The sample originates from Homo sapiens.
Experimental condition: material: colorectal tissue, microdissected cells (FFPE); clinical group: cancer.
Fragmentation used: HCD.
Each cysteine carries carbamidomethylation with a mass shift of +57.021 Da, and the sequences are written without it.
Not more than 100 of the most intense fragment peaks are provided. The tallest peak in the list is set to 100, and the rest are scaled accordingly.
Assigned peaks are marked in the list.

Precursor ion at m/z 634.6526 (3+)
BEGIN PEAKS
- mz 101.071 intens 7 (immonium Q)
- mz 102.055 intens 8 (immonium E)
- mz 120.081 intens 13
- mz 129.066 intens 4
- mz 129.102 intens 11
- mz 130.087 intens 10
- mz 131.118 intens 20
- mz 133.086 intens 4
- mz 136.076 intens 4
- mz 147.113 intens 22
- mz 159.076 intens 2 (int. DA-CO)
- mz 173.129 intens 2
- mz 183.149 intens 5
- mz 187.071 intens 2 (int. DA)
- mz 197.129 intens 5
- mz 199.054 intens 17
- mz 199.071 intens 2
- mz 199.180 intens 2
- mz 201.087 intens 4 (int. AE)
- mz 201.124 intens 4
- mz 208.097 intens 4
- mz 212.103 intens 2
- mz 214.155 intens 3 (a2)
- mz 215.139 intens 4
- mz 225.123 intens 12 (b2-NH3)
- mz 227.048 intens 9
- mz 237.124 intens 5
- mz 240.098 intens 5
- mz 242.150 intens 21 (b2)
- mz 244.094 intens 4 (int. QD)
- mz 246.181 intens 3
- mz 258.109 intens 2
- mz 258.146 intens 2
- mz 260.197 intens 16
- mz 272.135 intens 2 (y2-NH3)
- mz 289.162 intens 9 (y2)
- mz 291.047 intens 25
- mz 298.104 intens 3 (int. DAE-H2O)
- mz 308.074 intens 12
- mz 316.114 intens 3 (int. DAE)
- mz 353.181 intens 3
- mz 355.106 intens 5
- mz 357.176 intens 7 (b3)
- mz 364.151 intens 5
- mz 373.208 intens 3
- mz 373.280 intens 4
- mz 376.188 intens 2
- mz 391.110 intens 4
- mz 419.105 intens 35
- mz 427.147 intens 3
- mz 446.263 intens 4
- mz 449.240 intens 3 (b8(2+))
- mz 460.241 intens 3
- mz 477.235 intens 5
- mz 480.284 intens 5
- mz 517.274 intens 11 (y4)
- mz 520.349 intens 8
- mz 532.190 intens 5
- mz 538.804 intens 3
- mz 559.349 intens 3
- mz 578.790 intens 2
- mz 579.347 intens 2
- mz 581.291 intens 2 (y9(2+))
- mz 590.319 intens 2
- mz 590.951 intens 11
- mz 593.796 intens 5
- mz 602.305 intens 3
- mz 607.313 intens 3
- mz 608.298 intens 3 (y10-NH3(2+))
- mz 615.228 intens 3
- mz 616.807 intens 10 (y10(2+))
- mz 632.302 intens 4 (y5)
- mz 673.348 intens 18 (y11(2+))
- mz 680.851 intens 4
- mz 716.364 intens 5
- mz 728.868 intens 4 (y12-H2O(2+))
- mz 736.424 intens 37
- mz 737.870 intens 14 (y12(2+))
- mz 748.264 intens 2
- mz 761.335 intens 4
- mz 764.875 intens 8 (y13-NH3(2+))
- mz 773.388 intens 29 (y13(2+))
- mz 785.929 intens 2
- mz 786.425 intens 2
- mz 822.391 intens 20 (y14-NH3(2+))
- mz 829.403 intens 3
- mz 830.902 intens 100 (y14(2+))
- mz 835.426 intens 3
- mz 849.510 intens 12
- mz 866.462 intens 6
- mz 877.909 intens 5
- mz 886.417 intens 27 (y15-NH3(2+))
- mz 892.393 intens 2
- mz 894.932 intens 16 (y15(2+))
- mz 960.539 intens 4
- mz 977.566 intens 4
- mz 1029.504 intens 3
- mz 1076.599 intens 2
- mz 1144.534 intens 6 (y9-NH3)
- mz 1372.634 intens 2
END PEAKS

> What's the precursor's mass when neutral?
First m/z − 1.00728, then × 3: 1900.936 Da.

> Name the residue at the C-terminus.
Residue: asparagine (N).

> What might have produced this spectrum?
1. LQDAEIARLMEDLDRN (99%)

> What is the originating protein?
Protein S100-A6 (S100A6, P06703), residues 48 to 63.

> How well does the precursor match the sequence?
The computed m/z is 634.6510; the error is therefore +2.5 ppm.